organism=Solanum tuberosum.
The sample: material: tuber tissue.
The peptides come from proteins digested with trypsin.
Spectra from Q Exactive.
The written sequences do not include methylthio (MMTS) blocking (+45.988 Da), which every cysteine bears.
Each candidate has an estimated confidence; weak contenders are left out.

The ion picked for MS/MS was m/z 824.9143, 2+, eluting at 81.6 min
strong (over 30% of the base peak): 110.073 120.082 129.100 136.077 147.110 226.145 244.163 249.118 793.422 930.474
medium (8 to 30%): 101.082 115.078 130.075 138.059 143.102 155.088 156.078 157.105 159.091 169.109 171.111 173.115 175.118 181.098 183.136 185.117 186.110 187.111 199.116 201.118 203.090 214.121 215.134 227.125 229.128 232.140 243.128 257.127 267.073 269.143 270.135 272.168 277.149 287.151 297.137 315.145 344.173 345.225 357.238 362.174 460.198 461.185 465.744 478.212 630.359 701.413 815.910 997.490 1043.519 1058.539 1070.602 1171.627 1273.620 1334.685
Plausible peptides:
#1 QWYLQHYGVEIGR	0.99
Elemental formula: C77H109N21O20
Theoretical neutral mass: 1647.8158 Da
Intensity explained: 37%
Cleavages seen: 9 of 12
Observed mass: 1647.814 Da
Order not fixed by the main ion series: Q1-W2, G8-E10
Marked peaks:
  110.073 immonium H
  136.077 immonium Y
  159.091 immonium W
  175.118 y1
  232.140 y2
  287.151 a2
  297.137 b2-H2O
  315.145 b2
  345.225 y3
  460.198 b3-H2O
  461.185 b3-NH3
  465.744 y8++
  478.212 b3
  630.359 y6
  793.422 y7
  815.910 parent-H2O++
  930.474 y8
  1058.539 y9
  1171.627 y10
  1334.685 y11